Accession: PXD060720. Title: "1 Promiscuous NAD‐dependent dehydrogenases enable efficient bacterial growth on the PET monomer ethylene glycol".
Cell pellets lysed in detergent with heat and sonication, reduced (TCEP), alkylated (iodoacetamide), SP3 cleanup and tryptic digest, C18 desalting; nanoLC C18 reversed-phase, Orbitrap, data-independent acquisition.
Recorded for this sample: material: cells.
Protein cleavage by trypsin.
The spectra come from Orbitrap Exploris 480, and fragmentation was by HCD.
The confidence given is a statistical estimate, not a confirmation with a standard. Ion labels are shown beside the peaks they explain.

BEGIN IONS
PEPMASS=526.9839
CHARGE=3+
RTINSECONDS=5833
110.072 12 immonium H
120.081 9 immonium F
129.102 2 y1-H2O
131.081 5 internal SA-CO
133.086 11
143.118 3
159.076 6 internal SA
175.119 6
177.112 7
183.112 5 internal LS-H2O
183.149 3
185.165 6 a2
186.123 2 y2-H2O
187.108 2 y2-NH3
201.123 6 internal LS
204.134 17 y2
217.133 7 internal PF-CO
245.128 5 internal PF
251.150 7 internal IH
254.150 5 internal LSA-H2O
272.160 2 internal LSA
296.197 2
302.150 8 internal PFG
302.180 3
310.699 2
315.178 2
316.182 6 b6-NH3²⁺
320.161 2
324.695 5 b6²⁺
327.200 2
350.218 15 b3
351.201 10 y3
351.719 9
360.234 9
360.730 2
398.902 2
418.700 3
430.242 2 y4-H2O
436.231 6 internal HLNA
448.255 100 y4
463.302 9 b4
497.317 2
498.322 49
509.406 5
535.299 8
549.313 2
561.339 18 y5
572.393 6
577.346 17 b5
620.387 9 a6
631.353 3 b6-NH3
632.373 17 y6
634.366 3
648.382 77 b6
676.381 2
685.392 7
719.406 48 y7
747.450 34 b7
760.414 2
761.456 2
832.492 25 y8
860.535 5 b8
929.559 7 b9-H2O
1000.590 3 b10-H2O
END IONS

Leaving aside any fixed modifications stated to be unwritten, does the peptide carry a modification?
No, nothing to report.

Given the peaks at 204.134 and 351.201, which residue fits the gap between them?
The peaks are 147.067 apart, matching phenylalanine (F) with residue mass 147.068.

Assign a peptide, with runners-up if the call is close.
VIHLNAVLSALPFGK
Conf.: very strong, 99%
Lower-ranked matches: none in contention

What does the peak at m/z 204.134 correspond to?
At m/z 204.134: y2, corresponding to the last 2 residues (GK), charge 1+.